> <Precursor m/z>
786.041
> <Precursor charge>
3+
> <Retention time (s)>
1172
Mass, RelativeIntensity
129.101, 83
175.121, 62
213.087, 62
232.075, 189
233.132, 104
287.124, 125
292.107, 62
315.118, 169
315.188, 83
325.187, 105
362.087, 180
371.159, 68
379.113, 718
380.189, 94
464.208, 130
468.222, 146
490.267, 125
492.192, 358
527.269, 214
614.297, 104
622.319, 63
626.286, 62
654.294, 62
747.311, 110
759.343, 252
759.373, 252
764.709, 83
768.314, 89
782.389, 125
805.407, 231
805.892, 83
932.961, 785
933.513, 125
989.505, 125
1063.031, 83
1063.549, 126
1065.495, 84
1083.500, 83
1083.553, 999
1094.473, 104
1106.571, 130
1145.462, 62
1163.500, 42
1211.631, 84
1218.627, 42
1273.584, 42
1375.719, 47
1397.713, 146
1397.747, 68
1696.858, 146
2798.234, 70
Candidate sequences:
1) C[Carbamidomethyl]AM[Oxidation]LPASPDWKPGAVPGDDLSR | 99%
Modified residues: carbamidomethylation on C1 and oxidation on M3 | Theoretical neutral mass: 2355.0988 Da | Explained intensity: 62% | Cleavages seen: 11 of 21 | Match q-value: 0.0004 | Measured neutral mass: 2355.101 Da | Order not shown by the fragments: C1-A2, P5-A6, P8-D9, P12-V15, P16-D18, D19-S21
Marked peaks:
y11	1083.553
y18^2	932.961
b3	379.113
b4	492.192
y7	759.373
y15^2	805.407
b2	232.075
y13	1397.713
y16	1696.858
y4	490.267
y19^2	989.505
b7	747.311
internal PGAV	325.187
y7^2	380.189
y12	1211.631
parent-64^3	764.709
y20^2	1063.031
internal ASPD	371.159
y1	175.121
internal PD	213.087
internal PASPDW	654.294
b10	1145.462
b11	1273.584

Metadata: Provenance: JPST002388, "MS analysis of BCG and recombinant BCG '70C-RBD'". Experimental condition: organism: Mycobacterium bovis BCG; medium: Sauton medium; extract: SDS-PAGE gel band, in-gel trypsin digest. Enzymatic digestion was performed using trypsin. Measurements were performed with TripleTOF 5600 as the instrument.